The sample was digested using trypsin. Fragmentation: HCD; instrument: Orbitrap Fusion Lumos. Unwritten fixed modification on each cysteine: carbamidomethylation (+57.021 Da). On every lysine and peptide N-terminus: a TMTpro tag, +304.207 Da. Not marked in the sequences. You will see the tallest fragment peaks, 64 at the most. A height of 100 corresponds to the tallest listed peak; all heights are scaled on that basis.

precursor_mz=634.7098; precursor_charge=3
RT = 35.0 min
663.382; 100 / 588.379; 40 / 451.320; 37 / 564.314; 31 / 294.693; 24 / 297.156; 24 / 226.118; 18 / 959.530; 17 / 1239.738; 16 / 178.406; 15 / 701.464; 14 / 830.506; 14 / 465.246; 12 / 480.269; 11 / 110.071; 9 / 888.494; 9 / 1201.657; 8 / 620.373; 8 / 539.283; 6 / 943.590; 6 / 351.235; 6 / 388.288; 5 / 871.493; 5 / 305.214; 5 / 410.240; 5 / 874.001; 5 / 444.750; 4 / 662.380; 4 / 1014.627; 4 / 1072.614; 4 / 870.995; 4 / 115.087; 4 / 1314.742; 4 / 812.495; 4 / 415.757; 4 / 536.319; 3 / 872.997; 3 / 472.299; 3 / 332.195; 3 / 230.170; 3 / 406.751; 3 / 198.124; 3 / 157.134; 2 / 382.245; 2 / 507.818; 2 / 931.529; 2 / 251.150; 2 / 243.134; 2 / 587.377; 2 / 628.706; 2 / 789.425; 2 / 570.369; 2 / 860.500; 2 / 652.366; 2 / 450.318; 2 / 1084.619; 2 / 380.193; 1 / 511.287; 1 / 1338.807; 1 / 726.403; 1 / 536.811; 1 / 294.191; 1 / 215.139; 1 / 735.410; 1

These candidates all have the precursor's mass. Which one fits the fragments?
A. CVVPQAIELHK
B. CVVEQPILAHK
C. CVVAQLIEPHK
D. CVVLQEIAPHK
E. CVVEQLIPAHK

CVVPQAIELHK, candidate A.

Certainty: 99%
Peak annotations:
b3 663.382
y2 588.379
y1 451.320
b2 564.314
y2 2+ 294.693
int PQA 297.156
int PQ 226.118
b6 959.530
y8 1239.738
y3 701.464
y4 830.506
b1 465.246
Imm-H 110.071
b5 888.494
b8 1201.657
y8 2+ 620.373
int PQAIE 539.283
y5 943.590
y3 2+ 351.235
intact tag 305.214
int PQAI 410.240
y6 1014.627
b7 1072.614
b9 1314.742
y4-H2O 812.495
y4 2+ 415.757
a2 536.319
y5 2+ 472.299
y4-H2O 2+ 406.751
int PQ-CO 198.124
y6 2+ 507.818
int LH 251.150
int IE 243.134
prec-H2O 3+ 628.706
y2-H2O 570.369
a5 860.500
int PQAIEL 652.366
int ELH 380.193
y9 1338.807
b10 2+ 726.403
int IE-CO 215.139